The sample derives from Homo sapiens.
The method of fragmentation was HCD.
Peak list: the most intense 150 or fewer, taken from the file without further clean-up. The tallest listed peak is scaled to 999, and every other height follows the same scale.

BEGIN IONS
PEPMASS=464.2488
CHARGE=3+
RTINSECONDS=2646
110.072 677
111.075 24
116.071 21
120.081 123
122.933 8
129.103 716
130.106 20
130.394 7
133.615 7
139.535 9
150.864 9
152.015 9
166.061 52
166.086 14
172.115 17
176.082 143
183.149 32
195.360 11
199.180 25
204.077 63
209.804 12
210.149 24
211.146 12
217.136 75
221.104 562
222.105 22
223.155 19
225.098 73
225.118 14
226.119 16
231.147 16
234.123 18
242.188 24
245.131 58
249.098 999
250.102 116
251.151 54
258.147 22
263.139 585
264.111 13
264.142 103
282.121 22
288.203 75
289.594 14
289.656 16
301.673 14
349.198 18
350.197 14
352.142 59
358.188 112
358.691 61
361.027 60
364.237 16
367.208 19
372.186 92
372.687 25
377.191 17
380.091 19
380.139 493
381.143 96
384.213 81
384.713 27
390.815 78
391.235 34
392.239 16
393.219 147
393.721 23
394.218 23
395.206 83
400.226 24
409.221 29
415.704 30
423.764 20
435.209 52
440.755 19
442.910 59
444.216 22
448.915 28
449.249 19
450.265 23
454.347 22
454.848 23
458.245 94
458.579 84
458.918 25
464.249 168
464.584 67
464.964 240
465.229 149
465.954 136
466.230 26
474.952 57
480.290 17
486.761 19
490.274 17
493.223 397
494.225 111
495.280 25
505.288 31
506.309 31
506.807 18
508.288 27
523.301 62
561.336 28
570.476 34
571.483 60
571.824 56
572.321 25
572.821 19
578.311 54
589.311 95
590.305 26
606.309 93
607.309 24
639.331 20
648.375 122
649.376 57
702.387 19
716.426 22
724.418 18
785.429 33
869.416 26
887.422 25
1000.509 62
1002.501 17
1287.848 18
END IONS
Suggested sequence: [Gln->pyro-Glu]-QHMLIHSGIKPF [confident, 99%]
PTMs: cyclisation to pyroglutamate on the N-terminus
Cleavages seen: 10 of 11
Protein: Zinc finger and BTB domain-containing protein 44 (ZBTB44, Q8NCP5)
Location: 416-427
Organism: Homo sapiens
Stretches of unproven order: Q1-H2
What each peak is:
imm. H 110.072
imm. H M+1 111.075
imm. F 120.081
y1 166.086
a2 221.104
a2 M+1 222.105
IH-CO internal 223.155
HS internal 225.098
IK internal 242.188
y2-H2O 245.131
b2 249.098
b2 M+1 250.102
IH internal 251.151
SGI internal 258.147
y2 263.139
HSG-H2O internal 264.111
y2 M+1 264.142
HSG internal 282.121
a3 352.142
LIH internal 364.237
b6 2+ 372.186
b6 2+ M+1 372.687
b3 380.139
b3 M+1 381.143
y7-H2O 2+ 384.213
y7-H2O 2+ M+1 384.713
y3 391.235
y3 M+1 392.239
y7 2+ 393.219
y7 2+ M+1 393.721
y7 2+ M+2 394.218
IHSG internal 395.206
b7 2+ 415.704
b8-H2O 2+ 435.209
y8-H2O 2+ 440.755
b8 2+ 444.216
precursor-H2O 3+ 458.245
precursor-H2O 3+ M+1 458.579
precursor-H2O 3+ M+2 458.918
precursor 3+ 464.249
precursor 3+ M+1 464.584
a4 465.229
a4 M+1 466.230
b4 493.223
b4 M+1 494.225
y9 2+ 506.309
y9 2+ M+1 506.807
y5 561.336
y10 2+ 571.824
y10 2+ M+1 572.321
y10 2+ M+2 572.821
a5 578.311
b5 606.309
b5 M+1 607.309
y6 648.375
y6 M+1 649.376
y7 785.429
b8-H2O 869.416
b8 887.422
b9 1000.509